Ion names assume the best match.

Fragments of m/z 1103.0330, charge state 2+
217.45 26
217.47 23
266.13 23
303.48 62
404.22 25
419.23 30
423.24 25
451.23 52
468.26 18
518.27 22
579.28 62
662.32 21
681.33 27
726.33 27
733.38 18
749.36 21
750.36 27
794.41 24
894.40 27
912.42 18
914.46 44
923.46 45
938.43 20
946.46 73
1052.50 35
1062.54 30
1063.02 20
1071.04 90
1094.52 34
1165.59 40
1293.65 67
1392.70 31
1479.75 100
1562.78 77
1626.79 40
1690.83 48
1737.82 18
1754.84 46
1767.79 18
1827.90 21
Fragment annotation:
- 404.22: y4
- 518.27: y5
- 681.33: y6
- 794.41: y7
- 923.46: y8
- 1052.50: y9
- 1165.59: y10
- 1293.65: y11
- 1392.70: y12
- 1479.75: y13
- 1626.79: y14
- 1754.84: y15
- 946.46: y16++
- 451.23: b4
- 579.28: b5
- 726.33: b6
- 912.42: b8
- 1562.78: y14-CH4SO
- 1690.83: y15-CH4SO
- 1737.82: y15-NH3
- 1827.90: y16-CH4SO
- 914.46: y16-CH4SO++
- 749.36: b7-CH4SO
- 894.40: b8-H2O
- 423.24: a4
- 1071.04: prec-CH4SO++
- 1094.52: prec-NH3++
- 266.13: int(HQ)
Matches:
1. DVVHQM[Oxidation]SVQLEELYNGATR (99%)
Mods: oxidation on M6 | Calculated monoisotopic mass: 2204.0532 Da | Share of listed intensity explained: 79% | Cleavages seen: 13 of 18 | Neutral mass: 2204.051 Da | Residues the ladder does not order: D1-V3, G16-R19

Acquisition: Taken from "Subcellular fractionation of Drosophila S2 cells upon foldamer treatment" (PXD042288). The sample comes from Drosophila melanogaster. Conditions of this sample: material: cultured cells; medium: Schneider's Drosophila medium; time: 48 h. The enzyme used for digestion was trypsin. Mass spectrometer Q Exactive HF, fragmentation HCD.